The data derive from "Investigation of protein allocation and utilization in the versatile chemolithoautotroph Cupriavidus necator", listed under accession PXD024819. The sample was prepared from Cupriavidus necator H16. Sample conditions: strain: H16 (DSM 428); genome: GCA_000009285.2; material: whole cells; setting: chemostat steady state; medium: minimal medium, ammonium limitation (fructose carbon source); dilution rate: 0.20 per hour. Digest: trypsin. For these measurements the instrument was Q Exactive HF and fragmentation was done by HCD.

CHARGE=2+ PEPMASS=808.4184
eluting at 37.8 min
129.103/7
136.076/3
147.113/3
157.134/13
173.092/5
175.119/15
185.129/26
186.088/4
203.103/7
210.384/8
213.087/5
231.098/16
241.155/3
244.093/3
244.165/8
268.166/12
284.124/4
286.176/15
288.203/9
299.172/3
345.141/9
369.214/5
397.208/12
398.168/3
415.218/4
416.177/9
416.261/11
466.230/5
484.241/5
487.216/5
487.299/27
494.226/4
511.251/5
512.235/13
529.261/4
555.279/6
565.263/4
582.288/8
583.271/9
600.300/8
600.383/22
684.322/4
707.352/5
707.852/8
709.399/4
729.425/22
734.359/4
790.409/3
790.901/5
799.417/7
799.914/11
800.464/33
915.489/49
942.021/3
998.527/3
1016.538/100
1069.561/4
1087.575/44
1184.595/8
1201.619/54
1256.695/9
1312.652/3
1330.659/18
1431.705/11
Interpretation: LATENATDAEIAQLR (firm, 99%)
Modified residues: none; Chemical formula: C67H114N20O26; Monoisotopic mass: 1614.8213 Da; Mass error: +0.6 ppm; Explained intensity: 86%; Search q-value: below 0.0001; Taxon: Cupriavidus necator; Measured neutral mass: 1614.822 Da; Order taken from the database: L1-A2
Assignments: 175.119 y1 +R, 288.203 y2 +L, 416.261 y3 +Q, 487.299 y4 +A, 600.383 y5 +I, 729.425 y6 +E, 800.464 y7 +A, 915.489 y8 +D, 1016.538 y9 +T, 1087.575 y10 +A, 1201.619 y11 +N, 1330.659 y12 +E, 1431.705 y13 +T, 185.129 b2 +LA, 286.176 b3 +T, 415.218 b4 +E, 529.261 b5 +N, 600.300 b6 +A, 998.527 y9-H2O, 1069.561 y10-H2O, 1184.595 y11-NH3, 1312.652 y12-H2O, 707.352 y13-H2O^2, 268.166 b3-H2O, 397.208 b4-H2O, 511.251 b5-H2O, 512.235 b5-NH3, 582.288 b6-H2O, 583.271 b6-NH3, 684.322 b7-NH3, 157.134 a2, 799.417 parent-H2O^2, 173.092 int AT, 186.088 int NA, 203.103 int TE-CO, 213.087 int TE-H2O, 231.098 int TE, 244.093 int EN, 345.141 int TEN, 416.177 int ATEN, 707.852 y13-H2O^2 13C, 799.914 parent-H2O^2 13C